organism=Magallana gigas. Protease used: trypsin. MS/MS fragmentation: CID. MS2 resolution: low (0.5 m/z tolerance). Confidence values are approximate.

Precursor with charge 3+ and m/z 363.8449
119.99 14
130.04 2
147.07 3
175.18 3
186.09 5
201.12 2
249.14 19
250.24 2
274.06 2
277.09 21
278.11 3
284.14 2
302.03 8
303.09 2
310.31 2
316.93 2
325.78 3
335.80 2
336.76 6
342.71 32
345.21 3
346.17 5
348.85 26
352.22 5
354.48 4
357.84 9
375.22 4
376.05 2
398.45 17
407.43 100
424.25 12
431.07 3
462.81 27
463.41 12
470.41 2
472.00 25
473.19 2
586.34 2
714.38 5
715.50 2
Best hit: FEVPM[+15.9949]WHK
Confidence: 0.99
Modified residues: oxidation on M5
Molecular formula: C52H72N12O12S
Mass error: +1.4 ppm
Matched intensity: 60%
Cleavages seen: 6 of 7
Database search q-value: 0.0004
Neutral mass: 1088.513 Da
Assigned peaks: 119.99 [immonium F], 147.07 [y1+], 249.14 [a2+], 277.09 [b2+], 284.14 [y2+], 357.84 [y5++], 407.43 [y6++], 462.81 [y7-H2O++], 463.41 [b7-H2O++ or y7-NH3++], 470.41 [y3+], 472.00 [y7++], 714.38 [y5+], 715.50 [y5+ M+1]